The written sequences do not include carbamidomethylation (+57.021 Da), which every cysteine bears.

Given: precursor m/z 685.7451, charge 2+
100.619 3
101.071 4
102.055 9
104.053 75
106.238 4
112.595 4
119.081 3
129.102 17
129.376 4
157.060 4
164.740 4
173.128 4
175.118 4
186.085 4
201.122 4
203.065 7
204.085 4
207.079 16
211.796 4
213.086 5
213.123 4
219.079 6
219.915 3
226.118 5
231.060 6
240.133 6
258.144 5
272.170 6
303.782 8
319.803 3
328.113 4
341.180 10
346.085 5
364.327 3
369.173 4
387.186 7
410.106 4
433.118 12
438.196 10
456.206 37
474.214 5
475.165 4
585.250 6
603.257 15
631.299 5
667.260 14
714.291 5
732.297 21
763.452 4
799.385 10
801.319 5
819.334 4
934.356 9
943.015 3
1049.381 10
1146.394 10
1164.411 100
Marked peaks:
Imm-E 102.055
Imm-M 104.053
int. SD 203.065
y2+ 207.079
int. DD 231.060
b2-H2O+ 240.133
b2+ 258.144
int. DDD 346.085
b3-H2O+ 369.173
b3+ 387.186
int. SDDD 433.118
b4-H2O+ 456.206
b4+ 474.214
int. EESE 475.165
b5-H2O+ 585.250
b5+ 603.257
b6-H2O+ 714.291
b6+ 732.297
b7-H2O+ 801.319
b7+ 819.334
b8+ 934.356
b9+ 1049.381
b10-H2O+ 1146.394
b10+ 1164.411
Likeliest peptide: KEESEESDDDMG
Match probability: 0.99
Mods: none
Elemental formula: C51H79N13O29S
Mass error: -5.2 ppm
Cleavages seen: 9 of 11
Protein match: Large ribosomal subunit protein P2 (LOC116290375, A0A6P8HDX6)
Protein positions: 96-107
Neutral mass: 1369.476 Da
Peptide ends: one end was not made by the enzyme
Residues the ladder does not order: K1-E2, M11-G12

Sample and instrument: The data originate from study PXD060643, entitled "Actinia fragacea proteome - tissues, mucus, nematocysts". The sample was prepared from Actinia fragacea. Recorded for this sample: extract: SDT buffer protein extract, trypsin digest. Proteolysis was carried out with trypsin. Setup: Q Exactive HF, HCD.